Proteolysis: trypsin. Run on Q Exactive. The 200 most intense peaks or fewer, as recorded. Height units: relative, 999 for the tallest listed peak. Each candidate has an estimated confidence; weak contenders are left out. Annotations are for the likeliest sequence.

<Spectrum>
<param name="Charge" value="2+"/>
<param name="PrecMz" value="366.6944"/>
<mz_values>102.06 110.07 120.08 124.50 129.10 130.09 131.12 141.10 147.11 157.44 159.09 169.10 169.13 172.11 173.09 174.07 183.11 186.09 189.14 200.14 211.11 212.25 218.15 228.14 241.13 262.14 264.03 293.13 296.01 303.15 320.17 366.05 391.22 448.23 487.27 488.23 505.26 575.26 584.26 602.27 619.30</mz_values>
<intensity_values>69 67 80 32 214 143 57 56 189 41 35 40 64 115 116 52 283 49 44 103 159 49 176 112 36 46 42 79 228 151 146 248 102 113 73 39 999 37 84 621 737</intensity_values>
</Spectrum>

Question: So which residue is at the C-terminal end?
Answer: Residue: arginine (R).

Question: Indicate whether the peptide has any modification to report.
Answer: Yes, the peptide bears methylation on R7.

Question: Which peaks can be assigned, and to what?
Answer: y1 = 189.14; y2 = 320.17; y3 = 391.22; y4 = 448.23; y5 = 505.26; y6 = 619.30; b2 = 228.14; y1-NH3 = 172.11; y2-NH3 = 303.15; y5-NH3 = 488.23; y6-NH3 = 602.27; b2-NH3 = 211.11; a2 = 200.14; internal-GGA = 186.09

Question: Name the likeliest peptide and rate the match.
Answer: LNGGAMR(me) [0.90]